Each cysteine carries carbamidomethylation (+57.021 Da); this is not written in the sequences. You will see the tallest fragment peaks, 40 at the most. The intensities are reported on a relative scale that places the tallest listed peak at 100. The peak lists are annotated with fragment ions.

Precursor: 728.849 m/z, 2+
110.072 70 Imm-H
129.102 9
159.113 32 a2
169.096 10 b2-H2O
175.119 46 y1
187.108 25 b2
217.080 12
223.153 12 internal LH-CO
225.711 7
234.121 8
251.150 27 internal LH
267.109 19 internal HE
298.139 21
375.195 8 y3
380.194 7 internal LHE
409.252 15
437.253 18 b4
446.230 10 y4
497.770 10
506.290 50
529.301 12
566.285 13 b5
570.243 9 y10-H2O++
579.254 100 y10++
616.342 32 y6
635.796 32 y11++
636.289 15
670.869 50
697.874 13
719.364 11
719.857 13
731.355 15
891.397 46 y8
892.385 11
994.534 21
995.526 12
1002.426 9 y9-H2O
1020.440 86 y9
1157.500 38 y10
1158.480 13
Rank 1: SVLHECDAVAAER [near certain]
Formula: C59H97N19O22S | Theoretical neutral mass: 1455.6776 Da | Matched intensity: 67% | Bond coverage: 8 of 12

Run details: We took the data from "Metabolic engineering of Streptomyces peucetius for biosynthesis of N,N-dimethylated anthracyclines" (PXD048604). The biological source of the sample is Streptomyces peucetius subsp. caesius. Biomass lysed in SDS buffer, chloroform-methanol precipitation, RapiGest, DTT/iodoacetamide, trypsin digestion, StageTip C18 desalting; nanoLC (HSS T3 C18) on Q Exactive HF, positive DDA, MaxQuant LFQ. Protease for the digest: trypsin. The peptide ions were fragmented by HCD; the mass spectrometer was Q Exactive HF.